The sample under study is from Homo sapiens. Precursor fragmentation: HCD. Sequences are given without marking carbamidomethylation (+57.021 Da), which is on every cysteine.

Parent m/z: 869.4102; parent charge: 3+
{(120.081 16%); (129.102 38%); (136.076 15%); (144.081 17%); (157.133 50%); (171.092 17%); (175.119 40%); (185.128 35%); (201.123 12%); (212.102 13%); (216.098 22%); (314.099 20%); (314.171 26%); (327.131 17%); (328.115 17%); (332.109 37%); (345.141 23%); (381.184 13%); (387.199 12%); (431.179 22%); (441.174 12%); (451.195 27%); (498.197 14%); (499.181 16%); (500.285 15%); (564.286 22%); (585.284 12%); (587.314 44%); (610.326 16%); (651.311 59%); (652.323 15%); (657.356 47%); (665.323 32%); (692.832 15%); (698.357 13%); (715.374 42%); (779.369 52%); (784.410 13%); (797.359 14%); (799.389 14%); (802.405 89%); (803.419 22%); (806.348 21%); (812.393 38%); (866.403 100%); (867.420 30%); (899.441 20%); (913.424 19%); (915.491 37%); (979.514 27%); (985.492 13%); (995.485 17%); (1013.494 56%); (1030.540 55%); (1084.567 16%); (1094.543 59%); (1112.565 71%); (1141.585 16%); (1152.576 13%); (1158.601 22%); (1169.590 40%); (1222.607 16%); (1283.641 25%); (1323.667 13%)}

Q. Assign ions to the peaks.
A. y1 (175.119); y3 (451.195); y4 (564.286); y5 (651.311); y6 (779.369); y7 (866.403); b2 (185.128); b3 (314.171); b6 (665.323); b7 (812.393); b11^2+ (585.284); b13^2+ (692.832); y3-64 (387.199); y4-64 (500.285); y5-64 (587.314); y6-64 (715.374); y6-18^2+ (381.184); y7-64 (802.405); y8-64 (915.491); a2 (157.133); int TQD-18 (327.131); int TQD (345.141); imm. F (120.081)

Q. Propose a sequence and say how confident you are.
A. ALEVDHFSNVGNTQDLSQSIM(+15.99)ER (prob. 99%)

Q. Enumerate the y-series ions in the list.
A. y1, y3, y4, y5, y6 and y7.

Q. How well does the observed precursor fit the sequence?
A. The theoretical m/z is 869.4099, which gives an error of +0.4 ppm.